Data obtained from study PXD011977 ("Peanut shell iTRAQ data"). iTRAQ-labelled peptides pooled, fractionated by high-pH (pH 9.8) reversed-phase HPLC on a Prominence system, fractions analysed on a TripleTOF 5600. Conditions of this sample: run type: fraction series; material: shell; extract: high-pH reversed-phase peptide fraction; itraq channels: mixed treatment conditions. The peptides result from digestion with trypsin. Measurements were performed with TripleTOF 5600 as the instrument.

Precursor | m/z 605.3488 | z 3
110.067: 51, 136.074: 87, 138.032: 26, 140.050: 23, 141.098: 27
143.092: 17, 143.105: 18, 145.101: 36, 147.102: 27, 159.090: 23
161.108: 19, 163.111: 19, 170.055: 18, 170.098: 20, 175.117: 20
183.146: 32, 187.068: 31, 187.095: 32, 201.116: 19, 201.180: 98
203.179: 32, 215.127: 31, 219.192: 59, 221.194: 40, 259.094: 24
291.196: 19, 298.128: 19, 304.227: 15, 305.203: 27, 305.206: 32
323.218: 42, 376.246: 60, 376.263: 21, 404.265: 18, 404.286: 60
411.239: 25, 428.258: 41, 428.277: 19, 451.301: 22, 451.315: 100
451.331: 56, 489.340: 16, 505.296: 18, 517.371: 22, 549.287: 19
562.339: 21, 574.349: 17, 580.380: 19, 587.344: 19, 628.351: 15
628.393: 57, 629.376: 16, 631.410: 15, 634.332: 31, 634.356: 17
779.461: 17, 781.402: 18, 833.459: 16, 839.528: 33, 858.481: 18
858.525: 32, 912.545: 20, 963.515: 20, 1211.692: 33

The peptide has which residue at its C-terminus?
Residue: lysine (K).

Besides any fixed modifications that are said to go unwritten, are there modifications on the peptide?
Yes. Modification entry: an iTRAQ 8-plex tag on the N-terminus and an iTRAQ 8-plex tag on K13.

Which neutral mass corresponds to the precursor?
1813.025 Da, which is the difference m/z − 1.00728 multiplied by 3.

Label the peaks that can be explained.
y1 (451.315) | y3²⁺ (323.218) | y5 (839.528) | y9²⁺ (562.339) | b1 (376.246) | b2 (505.296) | b3 (634.332) | y3-NH3 (628.393)

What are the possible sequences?
(+304.21)-AEEGAAAAPPPPK(+304.21), probability 95%

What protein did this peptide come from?
Nucleobase-ascorbate transporter (Ahy_A05g025395, A0A445D8J6), residues 2 to 14.

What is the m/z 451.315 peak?
Peak m/z 451.315 -> y1: the last residue (K), charge 1+.

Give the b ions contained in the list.
b1, b2 and b3.

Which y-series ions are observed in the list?
y1, y3, y5 and y9.